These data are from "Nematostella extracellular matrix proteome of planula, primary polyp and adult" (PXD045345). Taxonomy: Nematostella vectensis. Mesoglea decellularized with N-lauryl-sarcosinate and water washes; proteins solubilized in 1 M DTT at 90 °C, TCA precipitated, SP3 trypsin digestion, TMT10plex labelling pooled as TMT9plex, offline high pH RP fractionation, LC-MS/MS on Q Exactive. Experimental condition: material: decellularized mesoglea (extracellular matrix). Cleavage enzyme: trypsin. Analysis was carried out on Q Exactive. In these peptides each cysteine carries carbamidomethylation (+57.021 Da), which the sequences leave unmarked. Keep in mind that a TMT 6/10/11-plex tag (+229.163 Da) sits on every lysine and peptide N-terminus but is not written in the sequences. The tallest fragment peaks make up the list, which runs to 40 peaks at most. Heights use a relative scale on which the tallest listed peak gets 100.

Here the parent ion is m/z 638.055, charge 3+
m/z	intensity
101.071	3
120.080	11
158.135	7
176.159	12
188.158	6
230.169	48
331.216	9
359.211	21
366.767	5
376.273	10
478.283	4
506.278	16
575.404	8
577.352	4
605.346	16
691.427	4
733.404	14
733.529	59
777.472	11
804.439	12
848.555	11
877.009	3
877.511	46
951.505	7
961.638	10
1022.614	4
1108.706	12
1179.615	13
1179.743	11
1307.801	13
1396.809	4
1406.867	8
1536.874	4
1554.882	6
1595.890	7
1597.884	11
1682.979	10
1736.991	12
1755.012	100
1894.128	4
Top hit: EFVQAFLDKK, probability 0.99
Modified residues: only the fixed ones
Formula: C82[13C]12H149N16[15N]3O22
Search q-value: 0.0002
Taxon: Nematostella vectensis
Order not fixed by the main ion series: none
Peak annotations: y1 376.273; y2 733.529; y3 848.555; y4 961.638; y5 1108.706; y6 1179.743; y7 1307.801; y8 1406.867; y9++ 777.472; b1 359.211; b2 506.278; b3 605.346; b4 733.404; b5 804.439; b6 951.505; b8 1179.615; b9 1536.874; a1 331.216; a2 478.283; a3 577.352; immonium Q 101.071; immonium F 120.080; cleaved tag 230.169